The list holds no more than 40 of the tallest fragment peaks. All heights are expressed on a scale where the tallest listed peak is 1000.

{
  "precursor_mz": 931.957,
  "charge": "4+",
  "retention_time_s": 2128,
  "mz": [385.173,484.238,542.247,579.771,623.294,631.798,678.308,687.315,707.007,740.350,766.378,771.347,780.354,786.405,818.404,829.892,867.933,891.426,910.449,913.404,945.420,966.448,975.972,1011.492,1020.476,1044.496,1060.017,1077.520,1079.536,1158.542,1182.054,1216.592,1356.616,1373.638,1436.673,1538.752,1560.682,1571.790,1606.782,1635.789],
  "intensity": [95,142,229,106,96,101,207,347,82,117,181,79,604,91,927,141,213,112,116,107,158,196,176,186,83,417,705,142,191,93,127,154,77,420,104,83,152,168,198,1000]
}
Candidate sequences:
  AVPDTLDPTPEILDEPASEVPSSSSISVDADKM(ox)APK - 90%
Formula: C159H258N38O62S; Theoretical neutral mass: 3723.7924 Da; Protein match: Small ribosomal subunit protein uS10c (RPS10, Q9LK61); Protein's organism: Arabidopsis thaliana
Marked peaks:
891.426,y8+
1077.520,y10+
1538.752,y15+
1635.789,y16+
818.404,y16++
867.933,y17++
975.972,y19++
1011.492,y20++
1060.017,y21++
707.007,y21+++
1182.054,y23++
484.238,b5+
910.449,b9+
1606.782,b15+
1571.790,y16-CH4SO+
786.405,y16-CH4SO++
385.173,internal EPAS
542.247,internal PDTLD

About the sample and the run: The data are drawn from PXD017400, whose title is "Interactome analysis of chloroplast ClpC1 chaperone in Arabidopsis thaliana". Biological source: Arabidopsis thaliana. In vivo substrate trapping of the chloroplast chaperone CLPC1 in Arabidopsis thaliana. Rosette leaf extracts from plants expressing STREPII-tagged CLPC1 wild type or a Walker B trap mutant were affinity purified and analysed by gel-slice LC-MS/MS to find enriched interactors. Recorded for this sample: material: rosette leaf, StrepTactin affinity eluate. Cleaved with trypsin. MS instrument: Q Exactive.